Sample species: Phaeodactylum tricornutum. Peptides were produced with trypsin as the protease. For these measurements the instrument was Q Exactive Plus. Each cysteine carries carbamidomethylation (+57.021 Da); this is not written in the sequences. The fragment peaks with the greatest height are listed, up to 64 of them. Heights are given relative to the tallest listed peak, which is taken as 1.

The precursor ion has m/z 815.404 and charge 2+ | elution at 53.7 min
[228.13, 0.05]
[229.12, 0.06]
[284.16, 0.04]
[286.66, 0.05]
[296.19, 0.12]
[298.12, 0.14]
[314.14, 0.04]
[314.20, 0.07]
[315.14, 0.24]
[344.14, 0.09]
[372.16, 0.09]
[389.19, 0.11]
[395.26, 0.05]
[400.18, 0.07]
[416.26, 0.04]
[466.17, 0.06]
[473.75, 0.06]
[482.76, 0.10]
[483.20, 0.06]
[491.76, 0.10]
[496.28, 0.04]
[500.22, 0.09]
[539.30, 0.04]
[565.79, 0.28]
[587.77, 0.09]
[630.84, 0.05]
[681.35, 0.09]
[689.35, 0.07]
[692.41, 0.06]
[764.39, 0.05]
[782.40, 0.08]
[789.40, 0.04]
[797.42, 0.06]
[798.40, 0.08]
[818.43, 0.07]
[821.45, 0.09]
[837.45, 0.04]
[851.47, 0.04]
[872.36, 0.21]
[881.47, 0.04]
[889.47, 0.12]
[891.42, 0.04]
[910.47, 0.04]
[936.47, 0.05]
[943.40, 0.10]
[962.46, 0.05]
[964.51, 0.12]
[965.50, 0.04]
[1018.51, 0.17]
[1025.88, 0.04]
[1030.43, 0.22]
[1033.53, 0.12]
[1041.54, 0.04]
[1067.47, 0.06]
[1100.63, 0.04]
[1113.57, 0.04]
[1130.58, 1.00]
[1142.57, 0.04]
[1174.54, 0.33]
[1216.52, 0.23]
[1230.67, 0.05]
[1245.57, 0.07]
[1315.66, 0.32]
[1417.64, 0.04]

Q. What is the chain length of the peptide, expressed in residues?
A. The peptide is 14 residues long.

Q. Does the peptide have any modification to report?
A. None.

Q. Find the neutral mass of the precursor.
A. The expression (m/z − 1.00728) × 2 evaluates to 1628.793 Da.

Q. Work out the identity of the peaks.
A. y10 1130.58; y12 1315.66; y10 2+ 565.79; b2 315.14; b2-NH3 298.12; y9 1033.53; b3 372.16; b4 500.22; y7 821.45; b4-NH3 483.20; y8 936.47; int QGQ 314.14

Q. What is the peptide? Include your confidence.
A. WQGQPPDELAGLYR
Certainty: 0.99

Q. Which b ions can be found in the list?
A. b2, b3 and b4.

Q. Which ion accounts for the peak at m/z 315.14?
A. At m/z 315.14 the ion is b2, which denotes the first 2 residues (WQ), charge 1+.

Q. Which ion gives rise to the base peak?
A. m/z 1130.58, ion y10, the last 10 residues (PPDELAGLYR), charge 1+.